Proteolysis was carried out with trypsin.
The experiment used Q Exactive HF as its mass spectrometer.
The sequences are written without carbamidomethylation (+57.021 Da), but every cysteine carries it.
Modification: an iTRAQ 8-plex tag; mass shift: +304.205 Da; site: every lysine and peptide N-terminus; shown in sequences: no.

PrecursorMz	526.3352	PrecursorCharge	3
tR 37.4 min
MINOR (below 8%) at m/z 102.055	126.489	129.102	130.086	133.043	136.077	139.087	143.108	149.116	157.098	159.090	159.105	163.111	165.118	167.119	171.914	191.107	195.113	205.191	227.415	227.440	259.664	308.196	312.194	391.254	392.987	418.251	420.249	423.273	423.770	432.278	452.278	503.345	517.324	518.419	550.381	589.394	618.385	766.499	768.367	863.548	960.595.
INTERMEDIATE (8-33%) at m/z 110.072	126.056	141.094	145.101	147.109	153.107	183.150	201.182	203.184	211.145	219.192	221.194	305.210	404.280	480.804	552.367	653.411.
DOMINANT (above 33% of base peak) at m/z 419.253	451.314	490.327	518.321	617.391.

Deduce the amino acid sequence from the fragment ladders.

For precursor m/z 526.3352 and charge 3+: neutral mass 1575.984 Da.

y ions in order from the C-terminus, measured from water plus a proton (19.018):
y1 451.314: +432.296 = K(+304.21)
y2 552.367: +101.053 = T
y3 653.411: +101.044 = T
y4 766.499: +113.088 = L/I
y5 863.548: +97.049 = P
y6 960.595: +97.047 = P
Beyond the last y ion, up to the whole peptide (MH+): 616.40 = perhaps R + R, after taking off the terminal +304.21

b ladder, starting at 1.007 for a proton, read from the N-terminus:
b1 419.253: +418.246 = N with the terminal +304.21
b2 518.321: +99.068 = V
b3 617.391: +99.070 = V

The match is NVVPPLTTK (calculated mass 1575.981 Da). These steps cannot tell L from I.

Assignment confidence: 99%
Peak labels: 451.314 y1, 552.367 y2, 653.411 y3, 766.499 y4, 863.548 y5, 432.278 y5(2+), 960.595 y6, 480.804 y6(2+), 419.253 b1, 518.321 b2, 617.391 b3, 423.273 y5-H2O(2+), 423.770 y5-NH3(2+), 391.254 a1, 490.327 a2, 589.394 a3, 167.119 int. PP-CO, 183.150 int. PL-CO, 195.113 int. PP, 211.145 int. PL, 308.196 int. PPL, 312.194 int. PLT, 305.210 tag ion